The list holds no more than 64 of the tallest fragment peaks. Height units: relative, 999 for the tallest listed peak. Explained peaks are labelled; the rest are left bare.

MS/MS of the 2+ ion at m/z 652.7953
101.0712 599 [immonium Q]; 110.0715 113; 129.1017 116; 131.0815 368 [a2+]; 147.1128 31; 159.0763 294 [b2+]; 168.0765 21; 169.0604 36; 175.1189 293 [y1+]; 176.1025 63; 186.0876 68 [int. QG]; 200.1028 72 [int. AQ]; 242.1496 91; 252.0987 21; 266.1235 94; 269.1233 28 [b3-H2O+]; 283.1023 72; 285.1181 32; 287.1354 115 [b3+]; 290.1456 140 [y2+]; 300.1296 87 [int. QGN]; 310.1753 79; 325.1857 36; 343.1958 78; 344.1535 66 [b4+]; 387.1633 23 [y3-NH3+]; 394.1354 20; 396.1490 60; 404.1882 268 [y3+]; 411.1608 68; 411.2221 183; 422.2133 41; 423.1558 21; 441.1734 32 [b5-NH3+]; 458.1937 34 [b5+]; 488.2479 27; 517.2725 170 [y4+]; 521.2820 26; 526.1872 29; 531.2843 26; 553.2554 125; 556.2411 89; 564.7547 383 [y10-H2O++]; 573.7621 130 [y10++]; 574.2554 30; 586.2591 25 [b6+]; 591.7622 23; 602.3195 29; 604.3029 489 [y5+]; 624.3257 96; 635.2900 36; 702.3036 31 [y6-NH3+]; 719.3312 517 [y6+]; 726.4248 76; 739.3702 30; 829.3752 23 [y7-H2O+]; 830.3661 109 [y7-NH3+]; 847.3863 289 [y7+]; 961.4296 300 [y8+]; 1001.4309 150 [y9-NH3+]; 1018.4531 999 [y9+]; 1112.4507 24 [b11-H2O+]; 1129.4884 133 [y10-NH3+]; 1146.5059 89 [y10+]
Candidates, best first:
#1 SAQGNQDSLNDR | 0.99
PTMs: none
Theoretical neutral mass: 1303.5753 Da
Precursor mass error: +0.6 ppm
Share of listed intensity explained: 77%
Cleavages seen: 10 of 11
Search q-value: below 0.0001
Protein: RRM domain-containing protein (100120768, A0A7M7LRB5)
Residues: 45-56
Order not shown by the fragments: S1-A2

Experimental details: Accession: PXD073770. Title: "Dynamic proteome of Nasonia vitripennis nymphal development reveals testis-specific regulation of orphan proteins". The sample derives from Nasonia vitripennis. The digesting enzyme was trypsin. These spectra were measured on Q Exactive HF.